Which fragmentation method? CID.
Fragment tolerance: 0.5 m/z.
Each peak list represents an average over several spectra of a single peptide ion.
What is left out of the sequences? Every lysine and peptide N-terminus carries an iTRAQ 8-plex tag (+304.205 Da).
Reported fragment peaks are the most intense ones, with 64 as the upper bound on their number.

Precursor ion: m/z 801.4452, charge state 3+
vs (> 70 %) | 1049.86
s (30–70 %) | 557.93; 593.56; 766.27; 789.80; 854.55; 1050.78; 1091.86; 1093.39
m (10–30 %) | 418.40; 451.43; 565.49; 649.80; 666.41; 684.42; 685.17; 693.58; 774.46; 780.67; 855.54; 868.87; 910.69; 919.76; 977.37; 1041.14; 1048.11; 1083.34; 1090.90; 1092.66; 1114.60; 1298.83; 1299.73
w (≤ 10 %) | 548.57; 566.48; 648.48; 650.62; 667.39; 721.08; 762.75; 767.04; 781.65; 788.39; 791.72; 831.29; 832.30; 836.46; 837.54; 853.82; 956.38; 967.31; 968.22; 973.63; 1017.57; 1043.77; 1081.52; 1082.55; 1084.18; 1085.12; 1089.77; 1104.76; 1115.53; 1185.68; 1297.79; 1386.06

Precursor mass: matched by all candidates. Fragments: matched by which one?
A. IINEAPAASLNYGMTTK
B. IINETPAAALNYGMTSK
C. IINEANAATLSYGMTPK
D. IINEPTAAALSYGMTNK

D, namely IINEPTAAALSYGMTNK. A count of matched b and y ions gives 4 for A, 8 for B, 7 for C and 14 for D.

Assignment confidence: very strong
Marked peaks: 593.56 -> b9^2, 854.55 -> y5, 766.27 -> b12-H2O^2 or y12^2, 557.93 -> b8^2, 684.42 -> b11-H2O^2, 649.80 -> b10^2, 451.43 -> y1, 565.49 -> y2, 666.41 -> y3, 1298.83 -> b10, 919.76 -> b15^2, 774.46 -> b4, 418.40 -> b1, 910.69 -> b15-H2O^2, 1114.60 -> b8, 1299.73 -> b10+i, 693.58 -> b11^2, 855.54 -> y5+i, 868.87 -> b14^2, 1104.76 -> y7, 1185.68 -> b9, 1043.77 -> b7, 836.46 -> y5-H2O, 1386.06 -> b11, 667.39 -> y3+i, 1115.53 -> b8+i, 1017.57 -> y6, 648.48 -> y3-H2O, 566.48 -> y2+i